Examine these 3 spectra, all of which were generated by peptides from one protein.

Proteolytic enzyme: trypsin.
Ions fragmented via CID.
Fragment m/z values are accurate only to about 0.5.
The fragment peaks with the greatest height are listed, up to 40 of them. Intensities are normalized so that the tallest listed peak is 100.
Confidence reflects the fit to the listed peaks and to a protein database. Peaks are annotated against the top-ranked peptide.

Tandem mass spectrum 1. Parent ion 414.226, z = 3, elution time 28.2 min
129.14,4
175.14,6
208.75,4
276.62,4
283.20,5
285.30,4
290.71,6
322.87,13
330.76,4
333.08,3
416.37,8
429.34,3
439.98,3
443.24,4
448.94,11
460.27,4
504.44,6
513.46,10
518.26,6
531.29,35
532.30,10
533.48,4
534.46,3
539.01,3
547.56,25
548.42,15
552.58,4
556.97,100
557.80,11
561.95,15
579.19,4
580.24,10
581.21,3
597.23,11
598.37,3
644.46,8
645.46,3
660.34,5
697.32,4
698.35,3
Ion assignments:
mz,ion
175.14,y1
322.87,y5++
416.37,y3
443.24,b4-NH3
448.94,y7++
460.27,b4
513.46,y8++
531.29,y4
532.30,y4 isotope
556.97,y9++
580.24,b5-NH3
581.21,b5-NH3 isotope
597.23,b5
598.37,b5 isotope
644.46,y5
645.46,y5 isotope
Best hit: KSEDHIDLKR (almost certain, 99%)

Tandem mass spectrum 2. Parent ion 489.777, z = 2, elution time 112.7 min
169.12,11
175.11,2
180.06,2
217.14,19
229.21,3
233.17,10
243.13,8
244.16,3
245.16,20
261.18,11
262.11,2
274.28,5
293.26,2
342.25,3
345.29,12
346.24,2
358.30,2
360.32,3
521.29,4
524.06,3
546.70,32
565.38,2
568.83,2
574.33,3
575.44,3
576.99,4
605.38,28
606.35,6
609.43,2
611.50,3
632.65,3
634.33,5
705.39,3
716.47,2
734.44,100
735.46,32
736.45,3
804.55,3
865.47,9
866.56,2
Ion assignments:
mz,ion
175.11,y1
217.14,a2
245.16,b2
274.28,y2
345.29,y3
521.29,b4
605.38,y5
634.33,b5
705.39,b6
716.47,y6-H2O
734.44,y6
735.46,y6 isotope
804.55,b7
865.47,y7
866.56,y7 isotope
Best hit: IMEFLAVR (almost certain, 99%)

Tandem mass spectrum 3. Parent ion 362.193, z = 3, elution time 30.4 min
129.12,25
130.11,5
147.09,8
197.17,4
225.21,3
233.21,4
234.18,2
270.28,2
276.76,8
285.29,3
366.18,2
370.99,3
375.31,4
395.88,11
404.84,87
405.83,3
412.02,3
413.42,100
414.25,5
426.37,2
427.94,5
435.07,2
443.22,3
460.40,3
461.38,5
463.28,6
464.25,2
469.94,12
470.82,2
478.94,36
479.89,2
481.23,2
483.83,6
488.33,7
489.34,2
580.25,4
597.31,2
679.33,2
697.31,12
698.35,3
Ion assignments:
mz,ion
129.12,y1-H2O
147.09,y1
370.99,y6++
375.31,y3
413.42,b7++
460.40,b4
469.94,b8++ or y8-H2O++
478.94,y8++
488.33,y4
489.34,y4 isotope
597.31,b5
Best hit: KSEDHIDLK (almost certain, 99%)

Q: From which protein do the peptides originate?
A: Lon protease 2 (lon2, Q6MGP8, Bdellovibrio bacteriovorus).

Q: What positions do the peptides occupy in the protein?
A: KSEDHIDLK (311-319), KSEDHIDLKR (311-320), IMEFLAVR (339-346).

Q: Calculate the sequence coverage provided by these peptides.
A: Of 801 residues, they cover 18 (2%).